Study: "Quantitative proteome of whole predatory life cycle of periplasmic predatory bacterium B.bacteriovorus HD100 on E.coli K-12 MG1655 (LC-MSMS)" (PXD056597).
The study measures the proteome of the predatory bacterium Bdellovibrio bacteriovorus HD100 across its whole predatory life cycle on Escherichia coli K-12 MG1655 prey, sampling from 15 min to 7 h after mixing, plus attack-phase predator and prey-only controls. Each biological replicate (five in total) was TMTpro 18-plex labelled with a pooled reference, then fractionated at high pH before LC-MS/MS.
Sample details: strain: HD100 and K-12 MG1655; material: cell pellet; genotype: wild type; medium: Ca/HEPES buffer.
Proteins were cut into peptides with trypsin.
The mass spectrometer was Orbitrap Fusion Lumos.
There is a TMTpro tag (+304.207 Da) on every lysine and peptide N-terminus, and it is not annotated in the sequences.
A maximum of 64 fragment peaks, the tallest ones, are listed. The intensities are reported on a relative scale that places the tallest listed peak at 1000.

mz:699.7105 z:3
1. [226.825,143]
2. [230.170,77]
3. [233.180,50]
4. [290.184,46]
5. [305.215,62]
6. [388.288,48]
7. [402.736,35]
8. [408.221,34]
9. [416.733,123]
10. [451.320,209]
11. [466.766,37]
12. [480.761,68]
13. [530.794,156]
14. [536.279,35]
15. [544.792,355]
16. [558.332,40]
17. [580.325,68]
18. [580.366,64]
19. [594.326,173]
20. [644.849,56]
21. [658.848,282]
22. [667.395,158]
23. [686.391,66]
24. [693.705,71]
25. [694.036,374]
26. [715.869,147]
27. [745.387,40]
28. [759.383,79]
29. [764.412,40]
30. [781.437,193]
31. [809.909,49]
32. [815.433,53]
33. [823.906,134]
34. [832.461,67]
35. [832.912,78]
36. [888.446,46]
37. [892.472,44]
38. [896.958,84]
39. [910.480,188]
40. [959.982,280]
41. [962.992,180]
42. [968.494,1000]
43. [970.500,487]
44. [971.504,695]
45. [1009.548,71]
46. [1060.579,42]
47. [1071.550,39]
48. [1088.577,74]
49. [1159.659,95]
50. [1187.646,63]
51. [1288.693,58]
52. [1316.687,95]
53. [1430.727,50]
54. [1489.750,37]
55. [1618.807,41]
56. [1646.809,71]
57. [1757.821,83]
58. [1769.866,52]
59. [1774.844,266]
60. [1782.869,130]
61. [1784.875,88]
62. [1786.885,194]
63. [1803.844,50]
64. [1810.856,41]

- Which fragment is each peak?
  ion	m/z
parent-NH3^3+	694.036
b6^2+	544.792
b8^2+	658.848
y1	451.320
y4	781.437
y5	910.480
b7^2+	594.326
y3	667.395
b9^2+	715.869
b11^2+	823.906
b4^2+	416.733
b8	1316.687
b10^2+	759.383
b6	1088.577
b11	1646.809
y6	1009.548
parent-H2O^3+	693.705
b5^2+	480.761
b4	832.461
b3-NH3	686.391
y2	580.366
b7	1187.646
whole tag	305.215
a8	1288.693
b4-NH3	815.433
b9	1430.727
y5-H2O	892.472
a6	1060.579
a11	1618.807
b2-NH3	558.332
y4-NH3	764.412
b6-NH3	1071.550
b6-NH3^2+	536.279
b4-NH3^2+	408.221

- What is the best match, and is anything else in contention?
  NRQEQQVENSEK, 0.99

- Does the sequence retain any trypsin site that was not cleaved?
  No cut occurred after R2, so the count is 1.

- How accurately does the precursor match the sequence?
  The m/z should be 699.7109 in theory, so the error is -0.5 ppm.

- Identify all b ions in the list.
  b4, b5, b6, b7, b8, b9, b10 and b11.

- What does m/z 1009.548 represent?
  m/z 1009.548 is identified as y6, representing the last 6 residues (VENSEK), charge 1+.